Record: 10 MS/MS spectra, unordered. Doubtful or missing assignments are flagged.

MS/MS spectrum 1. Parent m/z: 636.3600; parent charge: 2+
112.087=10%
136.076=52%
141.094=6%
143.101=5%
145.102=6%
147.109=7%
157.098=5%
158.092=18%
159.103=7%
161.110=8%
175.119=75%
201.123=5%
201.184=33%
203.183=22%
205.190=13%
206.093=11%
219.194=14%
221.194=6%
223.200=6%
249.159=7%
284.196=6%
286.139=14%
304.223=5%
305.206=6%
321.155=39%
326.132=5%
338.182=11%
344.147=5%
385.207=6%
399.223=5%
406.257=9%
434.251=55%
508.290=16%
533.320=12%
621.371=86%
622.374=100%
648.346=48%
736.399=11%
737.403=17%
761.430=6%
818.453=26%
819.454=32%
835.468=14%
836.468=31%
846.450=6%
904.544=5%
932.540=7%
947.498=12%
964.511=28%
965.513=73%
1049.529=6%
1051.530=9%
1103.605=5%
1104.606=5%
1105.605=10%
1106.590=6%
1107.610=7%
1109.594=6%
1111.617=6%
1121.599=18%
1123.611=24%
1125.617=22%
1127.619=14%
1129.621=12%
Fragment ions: [(622.374, "y(5) isotope"), (621.371, "y(5)"), (175.119, "y(1)"), (434.251, "b(1)"), (136.076, "immonium Y"), (648.346, "b(3)"), (321.155, "y(2)-17"), (819.454, "b(5) isotope"), (836.468, "y(7) isotope"), (818.453, "b(5)"), (158.092, "y(1)-17"), (737.403, "y(6) isotope"), (508.290, "y(4)"), (835.468, "y(7)"), (286.139, "internal-DLG"), (533.320, "b(2)"), (736.399, "y(6)"), (338.182, "y(2)"), (112.087, "immonium R-17"), (406.257, "a(1)"), (385.207, "internal-VDLG"), (761.430, "b(4)"), (284.196, "internal-LGL"), (399.223, "internal-DLGL")]
Proposed sequence: [+304.2054]-EVDLGLYR with an M+3 precursor
Chance of being right: 99%

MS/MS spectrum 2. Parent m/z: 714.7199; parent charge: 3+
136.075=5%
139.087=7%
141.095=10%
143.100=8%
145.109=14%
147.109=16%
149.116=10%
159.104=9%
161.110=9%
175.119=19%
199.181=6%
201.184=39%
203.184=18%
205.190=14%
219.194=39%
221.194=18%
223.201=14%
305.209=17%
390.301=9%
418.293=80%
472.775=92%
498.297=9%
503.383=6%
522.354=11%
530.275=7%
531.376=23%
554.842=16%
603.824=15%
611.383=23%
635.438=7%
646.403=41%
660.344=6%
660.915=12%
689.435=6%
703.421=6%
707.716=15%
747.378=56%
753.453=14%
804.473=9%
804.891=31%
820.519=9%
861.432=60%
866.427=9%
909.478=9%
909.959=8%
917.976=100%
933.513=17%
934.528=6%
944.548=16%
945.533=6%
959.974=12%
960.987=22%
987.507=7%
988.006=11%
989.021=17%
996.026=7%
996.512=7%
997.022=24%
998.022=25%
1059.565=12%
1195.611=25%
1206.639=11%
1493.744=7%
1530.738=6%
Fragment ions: [(472.775, "y(5)^2"), (418.293, "b(1)"), (861.432, "y(12)^2"), (747.378, "y(10)^2"), (646.403, "b(3)"), (804.891, "y(11)^2"), (1195.611, "b(8)"), (531.376, "b(2)"), (175.119, "y(1)"), (305.209, "tag ion"), (933.513, "b(6)"), (944.548, "y(5)"), (603.824, "y(7)^2"), (707.716, "p-18^3"), (753.453, "y(3)-17"), (1059.565, "y(6)"), (1206.639, "y(7)"), (390.301, "a(1)"), (804.473, "b(5)"), (1493.744, "y(10)"), (703.421, "b(4)"), (503.383, "a(2)"), (136.075, "immonium Y")]
Proposed sequence: [+304.2054]-LIDGTEFDSSYK[+304.2054]R with an M+3 precursor
Chance of being right: 99%

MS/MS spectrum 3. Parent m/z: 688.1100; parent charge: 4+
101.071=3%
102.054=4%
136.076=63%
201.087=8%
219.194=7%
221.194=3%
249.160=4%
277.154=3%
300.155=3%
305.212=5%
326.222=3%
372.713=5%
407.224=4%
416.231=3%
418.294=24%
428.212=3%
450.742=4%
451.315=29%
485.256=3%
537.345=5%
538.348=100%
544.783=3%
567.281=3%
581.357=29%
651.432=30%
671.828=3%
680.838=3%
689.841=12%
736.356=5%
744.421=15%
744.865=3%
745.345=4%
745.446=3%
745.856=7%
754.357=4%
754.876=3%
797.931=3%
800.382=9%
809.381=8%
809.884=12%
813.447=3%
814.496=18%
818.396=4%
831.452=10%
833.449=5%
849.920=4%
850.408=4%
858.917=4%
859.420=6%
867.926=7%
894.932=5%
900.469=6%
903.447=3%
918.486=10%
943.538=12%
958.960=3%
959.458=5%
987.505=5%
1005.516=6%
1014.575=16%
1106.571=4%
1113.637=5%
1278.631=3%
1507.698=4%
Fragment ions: [(538.348, "y(2)"), (136.076, "immonium Y"), (651.432, "y(3)"), (581.357, "b(2)"), (451.315, "y(1)"), (418.294, "b(1)"), (814.496, "y(4)"), (1014.575, "y(6)"), (744.421, "b(3)"), (943.538, "y(5)"), (831.452, "b(4)"), (918.486, "b(5)"), (201.087, "internal-AE"), (1005.516, "b(6)"), (900.469, "b(5)-18"), (987.505, "b(6)-18"), (1113.637, "y(7)"), (305.212, "tag ion"), (102.054, "immonium E"), (1106.571, "b(7)"), (249.160, "internal-YI-28"), (813.447, "b(4)-18"), (101.071, "immonium Q"), (277.154, "internal-YI"), (326.222, "y(3)^2"), (300.155, "internal-VAE"), (428.212, "internal-EQVA")]
Proposed sequence: [+304.2054]-IYYSSSTGNTEQVAEYISK[+304.2054] with an M+1 precursor
Chance of being right: 99%

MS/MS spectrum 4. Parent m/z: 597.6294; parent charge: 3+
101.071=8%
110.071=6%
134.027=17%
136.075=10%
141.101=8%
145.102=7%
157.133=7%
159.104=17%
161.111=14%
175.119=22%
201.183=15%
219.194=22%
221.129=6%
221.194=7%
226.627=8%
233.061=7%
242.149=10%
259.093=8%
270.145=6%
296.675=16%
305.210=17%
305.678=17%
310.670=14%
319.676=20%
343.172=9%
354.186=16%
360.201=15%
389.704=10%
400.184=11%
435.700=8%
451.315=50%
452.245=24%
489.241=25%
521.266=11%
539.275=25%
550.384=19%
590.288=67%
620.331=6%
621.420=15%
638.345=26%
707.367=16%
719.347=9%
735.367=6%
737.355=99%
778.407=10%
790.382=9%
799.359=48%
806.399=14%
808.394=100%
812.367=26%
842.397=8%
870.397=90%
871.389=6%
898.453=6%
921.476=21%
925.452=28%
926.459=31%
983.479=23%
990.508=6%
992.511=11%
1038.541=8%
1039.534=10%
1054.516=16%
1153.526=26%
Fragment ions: [(808.394, "y(7)"), (737.355, "y(6)"), (590.288, "y(5)"), (638.345, "b(3)"), (539.275, "b(2)"), (489.241, "y(4)"), (452.245, "b(1)"), (175.119, "y(1)"), (921.476, "y(8)"), (305.210, "tag ion"), (360.201, "y(3)"), (992.511, "y(9)"), (521.266, "b(2)-18"), (790.382, "y(7)-18"), (343.172, "y(3)-17"), (719.347, "y(6)-18"), (620.331, "b(3)-18")]
Proposed sequence: [+304.2054]-M[+15.9949]SVC[+57.0215]ALAFTENAR with an M+1 precursor
Chance of being right: 99%

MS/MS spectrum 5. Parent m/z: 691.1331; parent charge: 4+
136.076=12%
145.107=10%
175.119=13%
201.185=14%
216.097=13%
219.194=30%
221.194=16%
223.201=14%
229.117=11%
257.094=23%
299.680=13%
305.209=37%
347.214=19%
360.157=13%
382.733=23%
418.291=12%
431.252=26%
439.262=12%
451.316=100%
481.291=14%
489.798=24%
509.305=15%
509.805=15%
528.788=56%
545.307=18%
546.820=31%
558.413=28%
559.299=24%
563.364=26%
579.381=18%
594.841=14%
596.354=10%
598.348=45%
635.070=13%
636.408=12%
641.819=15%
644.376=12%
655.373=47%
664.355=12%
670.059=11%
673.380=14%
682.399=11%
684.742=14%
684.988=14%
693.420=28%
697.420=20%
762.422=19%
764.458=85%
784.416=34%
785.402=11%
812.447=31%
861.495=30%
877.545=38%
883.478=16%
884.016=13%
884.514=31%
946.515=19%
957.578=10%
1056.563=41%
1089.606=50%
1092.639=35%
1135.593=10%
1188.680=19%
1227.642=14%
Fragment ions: [(451.316, "y(1)"), (764.458, "b(5)"), (528.788, "y(6)^2"), (598.348, "y(2)"), (1056.563, "y(6)"), (877.545, "b(6)"), (305.209, "tag ion"), (1092.639, "b(9)"), (812.447, "y(4)"), (693.420, "b(4)"), (697.420, "y(3)"), (1227.642, "y(8)"), (299.680, "y(2)^2"), (360.157, "internal-PFD"), (216.097, "internal-TGG"), (636.408, "b(3)"), (785.402, "y(12)^2")]
Proposed sequence: [+304.2054]-FLAGAITGGVGSVVGNPFDVM[+15.9949]K[+304.2054] with an M+1 precursor
Chance of being right: 80%
Also possible: [+304.2054]-FLAGAITGGVGSVVGN[+0.9840]PFDVM[+15.9949]K[+304.2054] (prob. 20%)
The 1 Da shift has two readings: isotope or deamidation.

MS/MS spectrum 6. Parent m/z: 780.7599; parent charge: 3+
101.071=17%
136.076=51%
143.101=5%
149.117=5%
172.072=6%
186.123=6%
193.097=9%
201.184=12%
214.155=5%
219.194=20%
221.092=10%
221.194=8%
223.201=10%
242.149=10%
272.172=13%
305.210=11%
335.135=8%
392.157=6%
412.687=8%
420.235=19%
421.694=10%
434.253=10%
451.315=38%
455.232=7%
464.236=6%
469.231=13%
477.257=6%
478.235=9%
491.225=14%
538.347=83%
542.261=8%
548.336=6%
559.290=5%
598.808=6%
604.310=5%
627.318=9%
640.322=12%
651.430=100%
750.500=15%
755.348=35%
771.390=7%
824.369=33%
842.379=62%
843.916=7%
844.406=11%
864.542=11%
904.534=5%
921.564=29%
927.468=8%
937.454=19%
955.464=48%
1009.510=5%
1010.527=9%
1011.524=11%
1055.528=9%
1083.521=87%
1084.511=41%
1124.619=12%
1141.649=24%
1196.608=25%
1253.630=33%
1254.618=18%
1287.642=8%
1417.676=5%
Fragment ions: [(651.430, "y(3)"), (1083.521, "b(7)"), (538.347, "y(2)"), (842.379, "b(5)"), (136.076, "immonium Y"), (955.464, "b(6)"), (451.315, "y(1)"), (755.348, "b(4)"), (824.369, "b(5)-18"), (1253.630, "b(9)"), (921.564, "y(6)"), (1196.608, "b(8)"), (1141.649, "y(8)"), (420.235, "b(1)"), (937.454, "b(6)-18"), (101.071, "immonium Q"), (750.500, "y(4)"), (640.322, "b(3)"), (1124.619, "y(8)-17"), (864.542, "y(5)"), (305.210, "tag ion"), (242.149, "internal-IQ"), (221.092, "internal-GY"), (193.097, "internal-GY-28"), (1055.528, "a(7)"), (335.135, "internal-YGN"), (927.468, "a(6)"), (392.157, "internal-GYGN"), (477.257, "b(2)"), (172.072, "internal-GN"), (214.155, "internal-IQ-28"), (904.534, "y(6)-17")]
Proposed sequence: [+304.2054]-DGYDSIQIGYGNVLSK[+304.2054] with an M+3 precursor
Chance of being right: 99%

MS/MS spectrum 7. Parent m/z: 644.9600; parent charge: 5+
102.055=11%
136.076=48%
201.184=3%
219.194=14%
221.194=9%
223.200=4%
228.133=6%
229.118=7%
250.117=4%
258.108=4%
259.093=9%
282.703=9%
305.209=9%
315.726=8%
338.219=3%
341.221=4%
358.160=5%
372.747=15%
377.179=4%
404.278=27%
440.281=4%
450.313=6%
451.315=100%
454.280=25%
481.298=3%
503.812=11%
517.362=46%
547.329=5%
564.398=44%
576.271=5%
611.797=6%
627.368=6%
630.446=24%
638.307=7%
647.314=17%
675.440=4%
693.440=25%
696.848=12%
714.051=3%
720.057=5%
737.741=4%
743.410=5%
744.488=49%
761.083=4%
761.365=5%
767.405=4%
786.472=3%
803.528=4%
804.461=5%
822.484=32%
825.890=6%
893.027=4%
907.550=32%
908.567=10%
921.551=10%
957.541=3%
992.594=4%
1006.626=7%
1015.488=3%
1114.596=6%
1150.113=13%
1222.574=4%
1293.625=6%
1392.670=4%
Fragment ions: [(451.315, "y(1)"), (744.488, "b(4)"), (136.076, "immonium Y"), (517.362, "b(2)"), (564.398, "y(2)"), (907.550, "b(5)"), (822.484, "y(4)"), (404.278, "b(1)"), (693.440, "y(3)"), (630.446, "b(3)"), (1150.113, "b(17)^2"), (102.055, "immonium E"), (921.551, "y(5)"), (282.703, "y(2)^2"), (259.093, "internal-EE"), (305.209, "tag ion"), (229.118, "internal-VE"), (1006.626, "b(6)"), (1114.596, "b(16)^2"), (228.133, "internal-IN"), (358.160, "internal-VEE"), (992.594, "y(6)"), (377.179, "internal-NYV"), (258.108, "internal-EGA"), (338.219, "y(3)-18^2"), (957.541, "b(12)^2")]
Proposed sequence: [+304.2054]-VIINYVSDGSK[+304.2054]EGADAAVEEIK[+304.2054] with an M+1 precursor
Chance of being right: 99%

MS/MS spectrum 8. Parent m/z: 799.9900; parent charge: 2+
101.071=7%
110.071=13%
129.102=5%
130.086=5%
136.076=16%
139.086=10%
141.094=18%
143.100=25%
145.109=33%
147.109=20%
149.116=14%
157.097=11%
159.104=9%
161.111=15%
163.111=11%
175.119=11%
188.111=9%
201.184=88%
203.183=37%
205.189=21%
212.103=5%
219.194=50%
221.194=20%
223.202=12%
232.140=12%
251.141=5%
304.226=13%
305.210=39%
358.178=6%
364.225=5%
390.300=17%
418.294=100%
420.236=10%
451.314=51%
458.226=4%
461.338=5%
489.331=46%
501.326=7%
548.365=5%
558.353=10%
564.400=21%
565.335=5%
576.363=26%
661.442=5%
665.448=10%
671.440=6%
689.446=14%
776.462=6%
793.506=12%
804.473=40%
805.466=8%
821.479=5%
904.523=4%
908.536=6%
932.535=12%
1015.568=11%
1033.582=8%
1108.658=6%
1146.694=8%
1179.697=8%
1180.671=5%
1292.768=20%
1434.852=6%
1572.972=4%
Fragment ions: [(418.294, "b(1)"), (451.314, "y(1)"), (489.331, "b(2)"), (804.473, "b(5)"), (305.210, "tag ion"), (576.363, "b(3)"), (564.400, "y(2)"), (390.300, "a(1)"), (689.446, "b(4)"), (793.506, "y(4)"), (932.535, "b(6)"), (1015.568, "b(7)-18"), (665.448, "y(3)"), (558.353, "b(3)-18"), (1179.697, "y(8)"), (1033.582, "b(7)"), (101.071, "immonium Q"), (908.536, "y(5)"), (671.440, "b(4)-18"), (1108.658, "y(7)"), (461.338, "a(2)"), (548.365, "a(3)"), (458.226, "internal-LDQT")]
Proposed sequence: [+304.2054]-LASLDQTLK[+304.2054] with an M+2 precursor
Chance of being right: 99%

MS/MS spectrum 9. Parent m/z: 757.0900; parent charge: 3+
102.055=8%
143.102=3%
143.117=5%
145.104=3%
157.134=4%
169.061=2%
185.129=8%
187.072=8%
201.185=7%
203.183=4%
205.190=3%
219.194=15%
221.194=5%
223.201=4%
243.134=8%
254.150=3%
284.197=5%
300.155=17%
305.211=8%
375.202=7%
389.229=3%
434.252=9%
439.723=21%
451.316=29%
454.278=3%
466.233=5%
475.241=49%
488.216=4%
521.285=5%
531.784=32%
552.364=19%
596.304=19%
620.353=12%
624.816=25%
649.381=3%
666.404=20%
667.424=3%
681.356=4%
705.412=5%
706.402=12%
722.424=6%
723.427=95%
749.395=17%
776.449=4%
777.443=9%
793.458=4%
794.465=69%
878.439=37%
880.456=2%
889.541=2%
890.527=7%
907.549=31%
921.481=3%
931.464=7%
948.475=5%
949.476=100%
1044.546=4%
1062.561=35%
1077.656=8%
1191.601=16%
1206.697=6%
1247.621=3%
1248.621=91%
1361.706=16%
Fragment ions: [(949.476, "b(6)"), (723.427, "y(4)"), (1248.621, "b(9)"), (794.465, "y(5)"), (878.439, "b(5)"), (1062.561, "b(7)"), (907.549, "y(6)"), (451.316, "y(1)"), (666.404, "y(3)"), (552.364, "y(2)"), (749.395, "b(4)"), (300.155, "internal-IEG"), (1361.706, "b(10)"), (1191.601, "b(8)"), (620.353, "b(3)"), (706.402, "y(4)-17"), (777.443, "y(5)-17"), (434.252, "b(1)"), (187.072, "internal-EG"), (102.055, "immonium E"), (1077.656, "y(8)"), (243.134, "internal-IE"), (185.129, "internal-AI"), (305.211, "tag ion"), (931.464, "b(6)-18"), (890.527, "y(6)-17"), (1206.697, "y(9)"), (284.197, "internal-GIL"), (705.412, "y(4)-18"), (521.285, "b(2)"), (1044.546, "b(7)-18"), (776.449, "y(5)-18"), (157.134, "internal-AI-28"), (921.481, "a(6)"), (454.278, "y(6)^2"), (649.381, "y(3)-17"), (889.541, "y(6)-18"), (169.061, "internal-EG-18")]
Proposed sequence: [+304.2054]-ESVEEAIEGILAGNTK[+304.2054] with an M+1 precursor
Chance of being right: 99%

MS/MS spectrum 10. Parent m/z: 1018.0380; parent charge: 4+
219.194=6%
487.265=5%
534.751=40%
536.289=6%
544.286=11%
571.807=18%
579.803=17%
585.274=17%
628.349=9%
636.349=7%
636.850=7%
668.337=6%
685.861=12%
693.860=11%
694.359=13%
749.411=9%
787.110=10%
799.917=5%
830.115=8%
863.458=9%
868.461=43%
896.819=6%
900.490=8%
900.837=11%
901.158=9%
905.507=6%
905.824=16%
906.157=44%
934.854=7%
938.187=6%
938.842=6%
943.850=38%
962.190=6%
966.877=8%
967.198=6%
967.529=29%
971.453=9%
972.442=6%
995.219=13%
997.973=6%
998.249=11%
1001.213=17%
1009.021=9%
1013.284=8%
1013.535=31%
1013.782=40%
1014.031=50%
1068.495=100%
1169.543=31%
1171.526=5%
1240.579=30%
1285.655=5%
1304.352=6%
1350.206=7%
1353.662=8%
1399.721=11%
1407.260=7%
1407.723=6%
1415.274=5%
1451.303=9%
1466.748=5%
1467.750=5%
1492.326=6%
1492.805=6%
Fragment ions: [(1068.495, "y(10)"), (1014.031, "p-17^4 isotope"), (906.157, "b(19)^3"), (868.461, "b(18)^3"), (534.751, "y(10)^2"), (1013.782, "p-17^4"), (943.850, "b(20)^3"), (1169.543, "y(11)"), (1013.535, "p-18^4"), (1240.579, "y(12)"), (967.529, "b(21)^3"), (579.803, "b(8)^2"), (1001.213, "b(22)^3"), (585.274, "y(11)^2"), (694.359, "b(10)^2 isotope"), (693.860, "b(10)^2"), (544.286, "b(7)^2"), (1399.721, "y(23)^2"), (787.110, "b(16)^3"), (749.411, "b(15)^3"), (830.115, "b(17)^3"), (1353.662, "y(13)"), (636.850, "b(9)^2 isotope"), (1350.206, "b(19)-17^2"), (636.349, "b(9)^2"), (1492.805, "b(22)-17^2"), (668.337, "y(6)"), (1467.750, "y(14) isotope"), (1415.274, "b(20)^2"), (1466.748, "y(14)"), (1285.655, "y(21)^2"), (487.265, "b(6)^2")]
Proposed sequence: [+304.2054]-TVVTDH[+15.9949]NAIDLDQAK[+304.2054]IEDLLATPSTDTFSSAR
Chance of being right: 40%

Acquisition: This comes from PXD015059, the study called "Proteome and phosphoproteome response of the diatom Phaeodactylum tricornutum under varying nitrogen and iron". The sample was sourced from Phaeodactylum tricornutum. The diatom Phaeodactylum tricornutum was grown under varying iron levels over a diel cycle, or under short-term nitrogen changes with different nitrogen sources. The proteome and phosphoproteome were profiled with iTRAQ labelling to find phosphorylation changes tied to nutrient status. Protease: trypsin. Data were collected on LTQ Orbitrap Velos.